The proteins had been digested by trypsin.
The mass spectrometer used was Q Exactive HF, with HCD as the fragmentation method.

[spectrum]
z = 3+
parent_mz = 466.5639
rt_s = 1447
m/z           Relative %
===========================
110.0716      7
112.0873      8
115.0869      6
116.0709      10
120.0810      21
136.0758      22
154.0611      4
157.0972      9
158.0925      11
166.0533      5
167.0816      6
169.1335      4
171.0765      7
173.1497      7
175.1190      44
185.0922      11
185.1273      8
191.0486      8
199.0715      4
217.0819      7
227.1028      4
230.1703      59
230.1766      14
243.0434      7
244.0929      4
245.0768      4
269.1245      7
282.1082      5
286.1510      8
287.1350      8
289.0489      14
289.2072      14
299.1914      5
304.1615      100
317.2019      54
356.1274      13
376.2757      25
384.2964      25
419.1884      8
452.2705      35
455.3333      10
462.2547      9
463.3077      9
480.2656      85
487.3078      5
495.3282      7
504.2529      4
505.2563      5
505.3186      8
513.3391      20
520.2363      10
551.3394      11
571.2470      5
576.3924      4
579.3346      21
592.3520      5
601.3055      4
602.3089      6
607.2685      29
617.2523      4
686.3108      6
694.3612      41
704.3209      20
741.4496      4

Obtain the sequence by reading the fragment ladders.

Neutral precursor mass: 1396.670 Da, from m/z 466.5639 at charge 3+.

y ladder as read from the C-terminus, with water plus a proton (19.018) as the base:
y1 175.1190: +156.1012 = R
y2 304.1615: +129.0425 = E
y3 419.1884: +115.0269 = D
y4 520.2363: +101.0479 = T
y5 607.2685: +87.0322 = S
y6 704.3209: +97.0524 = P
Remainder from the last y ion to MH+: 693.36 = a gap, not read here

b ladder as read from the N-terminus, with a proton (1.007) as the base:
b1 317.2019: +316.1946 = S with the terminal +229.16
b2 480.2656: +163.0637 = Y
b3 579.3346: +99.0690 = V
b4 694.3612: +115.0266 = D

This spectrum was matched to [TMT6plex]-SYVDPSTDER, which has a computed mass of 1396.667 Da.

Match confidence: almost certain, 99%
Matched peaks:
112.0873: immonium R-NH3
136.0758: immonium Y
157.0972: internal PS-CO
158.0925: y1-NH3+
167.0816: internal PS-H2O
175.1190: y1+
185.0922: internal PS
199.0715: internal TD-H2O
217.0819: internal TD
230.1703: cleaved tag
245.0768: internal DE
286.1510: y2-H2O+
287.1350: y2-NH3+
289.2072: a1+
304.1615: y2+
317.2019: b1+
419.1884: y3+
452.2705: a2+
462.2547: b2-H2O+
480.2656: b2+
520.2363: y4+
551.3394: a3+
579.3346: b3+
607.2685: y5+
686.3108: y6-H2O+
694.3612: b4+
704.3209: y6+